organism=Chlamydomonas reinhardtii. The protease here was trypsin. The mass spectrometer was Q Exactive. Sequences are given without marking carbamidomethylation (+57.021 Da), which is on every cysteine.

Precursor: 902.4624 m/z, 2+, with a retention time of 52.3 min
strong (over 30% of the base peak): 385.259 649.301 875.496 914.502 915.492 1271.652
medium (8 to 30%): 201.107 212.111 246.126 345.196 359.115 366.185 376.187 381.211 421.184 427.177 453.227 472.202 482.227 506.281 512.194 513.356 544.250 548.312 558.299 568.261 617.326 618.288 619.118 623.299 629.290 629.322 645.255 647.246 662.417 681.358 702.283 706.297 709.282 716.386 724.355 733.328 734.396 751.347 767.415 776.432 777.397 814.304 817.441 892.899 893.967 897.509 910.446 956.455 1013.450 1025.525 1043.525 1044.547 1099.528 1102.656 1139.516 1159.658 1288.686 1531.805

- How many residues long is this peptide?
  Peptide length = 15 residues.

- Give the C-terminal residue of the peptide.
  R = arginine.

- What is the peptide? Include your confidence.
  {"[+42.0106]-MINDEGQVVDLYIPR": "probable, 90%"}

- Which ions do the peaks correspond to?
  y3 +IPR 385.259; y4 +Y 548.312; y6 +DL 776.432; y7 +V 875.496; y10 +GQV 1159.658; y11 +E 1288.686; b5 645.255; b6 +G 702.283; y11-NH3 1271.652
Probably mixed in: CIFLDLEPTVVDEVR (2+), giving y5 617.326; b5 649.301; y7 817.441; y13 1531.805